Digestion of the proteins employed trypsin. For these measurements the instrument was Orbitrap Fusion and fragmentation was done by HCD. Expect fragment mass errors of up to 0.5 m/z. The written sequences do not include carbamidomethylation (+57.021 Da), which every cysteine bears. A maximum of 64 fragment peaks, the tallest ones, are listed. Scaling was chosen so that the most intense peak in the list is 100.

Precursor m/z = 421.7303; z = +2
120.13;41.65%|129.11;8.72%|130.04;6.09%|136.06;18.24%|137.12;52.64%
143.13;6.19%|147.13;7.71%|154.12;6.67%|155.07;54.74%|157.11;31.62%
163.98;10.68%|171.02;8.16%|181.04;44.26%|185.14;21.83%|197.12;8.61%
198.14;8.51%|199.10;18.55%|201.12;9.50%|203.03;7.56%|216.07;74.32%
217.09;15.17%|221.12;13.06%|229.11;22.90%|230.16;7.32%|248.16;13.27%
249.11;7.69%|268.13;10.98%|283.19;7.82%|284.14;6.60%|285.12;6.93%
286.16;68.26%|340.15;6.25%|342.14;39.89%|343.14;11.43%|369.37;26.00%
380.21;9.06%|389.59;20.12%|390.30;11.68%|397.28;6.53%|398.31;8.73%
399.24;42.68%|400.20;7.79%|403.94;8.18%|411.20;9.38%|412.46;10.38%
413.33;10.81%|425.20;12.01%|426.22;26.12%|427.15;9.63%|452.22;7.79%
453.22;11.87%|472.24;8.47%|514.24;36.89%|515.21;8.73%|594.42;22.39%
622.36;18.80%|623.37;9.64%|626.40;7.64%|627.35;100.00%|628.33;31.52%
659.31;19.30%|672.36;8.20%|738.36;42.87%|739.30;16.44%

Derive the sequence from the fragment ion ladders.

The precursor at m/z 421.7303 with charge 2+ has a neutral mass of 841.446 Da.

Starting from water plus a proton (19.018), the y series reads from the C-terminus:
y? 155.07: +136.05 = a gap that this step does not resolve
y? 286.16: +131.09 = M
y? 399.24: +113.08 = L/I
y? 514.24: +115.00 = D
y? 627.35: +113.11 = L/I
What remains between the final y ion and the whole peptide (MH+)? 215.10 = a mass that would fit K/Q + S, or N + T

Together the steps give <215.10>LDLM<136.05>, with each open stretch written as its mass. Read L as L or I.

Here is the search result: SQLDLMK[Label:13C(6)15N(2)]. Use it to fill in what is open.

SQ weighs 215.091, for the gap of 215.10.
K[Label:13C(6)15N(2)] weighs 136.109, for the gap of 136.05.
Calculated mass 841.446 Da; observed 841.446 Da.

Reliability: near certain
Annotated peaks:
y1-H2O: 137.12
y1: 155.07
b2-NH3: 199.10
b2: 216.07
y2-H2O: 268.13
y2: 286.16
y3: 399.24
y3 iso1: 400.20
b4-H2O: 426.22
y4: 514.24
y4 iso1: 515.21
y5: 627.35
y5 iso1: 628.33